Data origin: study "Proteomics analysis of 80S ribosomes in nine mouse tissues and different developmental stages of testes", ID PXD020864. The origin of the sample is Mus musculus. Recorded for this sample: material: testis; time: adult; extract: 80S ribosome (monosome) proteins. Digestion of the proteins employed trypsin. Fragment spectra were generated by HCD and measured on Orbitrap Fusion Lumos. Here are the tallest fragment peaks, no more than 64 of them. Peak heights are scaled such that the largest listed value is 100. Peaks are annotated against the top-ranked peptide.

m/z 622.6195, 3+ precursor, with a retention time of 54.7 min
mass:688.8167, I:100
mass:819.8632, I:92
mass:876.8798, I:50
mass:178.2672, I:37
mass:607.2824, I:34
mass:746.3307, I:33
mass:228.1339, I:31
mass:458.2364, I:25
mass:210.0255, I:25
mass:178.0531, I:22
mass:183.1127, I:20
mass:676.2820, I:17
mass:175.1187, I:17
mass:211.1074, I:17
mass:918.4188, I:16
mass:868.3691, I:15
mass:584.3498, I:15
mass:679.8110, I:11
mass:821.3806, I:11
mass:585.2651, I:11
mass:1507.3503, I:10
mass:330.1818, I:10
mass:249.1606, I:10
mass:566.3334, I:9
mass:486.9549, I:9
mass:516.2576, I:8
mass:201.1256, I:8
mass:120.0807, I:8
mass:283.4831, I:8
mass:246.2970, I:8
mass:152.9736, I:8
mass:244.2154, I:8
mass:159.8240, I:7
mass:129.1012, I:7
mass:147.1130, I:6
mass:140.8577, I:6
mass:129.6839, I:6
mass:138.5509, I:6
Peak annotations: 175.12 (y1), 458.24 (y4), 607.28 (y10++), 688.82 (y11++), 746.33 (y12++), 819.86 (y13++), 876.88 (y14++), 228.13 (b2), 679.81 (y11-H2O++), 868.37 (y14-NH3++), 211.11 (b2-NH3), 120.08 (Imm-F)
Sequence: LNFDYSYGYREPGER
Probability: 99%
Modified residues: none | Elemental formula: C84H116N22O27 | Matched intensity: 59% | Backbone bonds with an ion: 7 of 14 | Measured neutral mass: 1864.837 Da | Order not shown by the fragments: S6-E11, P12-E14